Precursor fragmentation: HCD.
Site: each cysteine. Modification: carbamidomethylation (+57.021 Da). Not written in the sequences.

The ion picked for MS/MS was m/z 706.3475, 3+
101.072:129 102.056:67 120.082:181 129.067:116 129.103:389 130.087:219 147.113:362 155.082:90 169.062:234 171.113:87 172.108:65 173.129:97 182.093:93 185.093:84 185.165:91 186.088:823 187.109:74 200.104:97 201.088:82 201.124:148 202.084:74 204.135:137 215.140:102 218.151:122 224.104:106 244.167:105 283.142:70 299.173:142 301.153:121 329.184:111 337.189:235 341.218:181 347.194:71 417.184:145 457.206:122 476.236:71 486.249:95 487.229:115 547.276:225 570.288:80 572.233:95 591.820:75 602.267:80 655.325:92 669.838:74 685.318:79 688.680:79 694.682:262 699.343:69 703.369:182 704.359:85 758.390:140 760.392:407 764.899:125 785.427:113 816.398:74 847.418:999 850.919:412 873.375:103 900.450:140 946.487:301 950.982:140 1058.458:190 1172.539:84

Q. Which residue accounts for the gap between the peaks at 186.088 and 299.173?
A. The gap amounts to 113.085; the matching residue is leucine or isoleucine (L/I) at residue mass 113.084.

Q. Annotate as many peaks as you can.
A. y(1) +K (147.11); y(2) +A (218.15); y(3) +E (347.19); y(4) +E (476.24); y(5) +A (547.28); y(7) +GV (703.37); y(8) +G (760.39); y(9) +S (847.42); y(10) +V (946.49); y(16)²⁺ (758.39); b(2) +GQ (186.09); b(3) +I (299.17); b(5) +GM (487.23); b(6) +D (602.27); b(9) +PSS (873.38); b(11) +GQ (1058.46); y(1)-H2O (129.10); y(1)-NH3 (130.09); y(2)-NH3 (201.12); y(3)-H2O (329.18); b(2)-NH3 (169.06); internal-IG (171.11); internal-PS (185.09); internal-VS (187.11); internal-AE (201.09); internal-SGG (202.08); internal-VSGG (301.15); internal-QLV (341.22); internal-IGMD (417.18); internal-PSSGQ (457.21); internal-PSSGQL (570.29); imm(Q) (101.07); imm(E) (102.06)

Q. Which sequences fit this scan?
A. GQIGMDPSSGQLVSGGVAEEAK
How sure: 99%